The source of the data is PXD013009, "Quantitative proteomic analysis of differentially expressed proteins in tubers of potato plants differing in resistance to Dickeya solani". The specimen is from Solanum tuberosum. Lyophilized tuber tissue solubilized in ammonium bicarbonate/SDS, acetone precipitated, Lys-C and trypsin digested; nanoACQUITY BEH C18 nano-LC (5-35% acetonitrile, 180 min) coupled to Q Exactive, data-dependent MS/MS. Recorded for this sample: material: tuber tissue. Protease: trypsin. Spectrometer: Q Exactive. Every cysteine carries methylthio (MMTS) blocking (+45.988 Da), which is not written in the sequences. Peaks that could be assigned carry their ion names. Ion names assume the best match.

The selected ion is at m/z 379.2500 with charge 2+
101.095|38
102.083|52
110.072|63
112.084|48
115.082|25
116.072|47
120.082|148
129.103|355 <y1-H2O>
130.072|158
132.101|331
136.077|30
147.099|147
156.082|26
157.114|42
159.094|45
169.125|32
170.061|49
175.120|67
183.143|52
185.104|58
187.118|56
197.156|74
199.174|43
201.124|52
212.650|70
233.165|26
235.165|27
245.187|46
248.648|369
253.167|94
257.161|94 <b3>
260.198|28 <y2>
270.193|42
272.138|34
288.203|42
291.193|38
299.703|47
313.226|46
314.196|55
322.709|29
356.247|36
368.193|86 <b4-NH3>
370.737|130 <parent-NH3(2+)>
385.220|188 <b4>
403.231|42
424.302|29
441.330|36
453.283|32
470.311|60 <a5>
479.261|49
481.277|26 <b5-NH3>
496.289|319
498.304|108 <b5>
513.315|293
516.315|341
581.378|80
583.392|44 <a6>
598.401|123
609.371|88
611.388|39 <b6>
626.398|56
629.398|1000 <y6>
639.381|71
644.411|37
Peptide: KGAQLLK (45%) / KGAQILK (45%)
Mass alone cannot separate the I and L versions.
Observed mass: 756.485 Da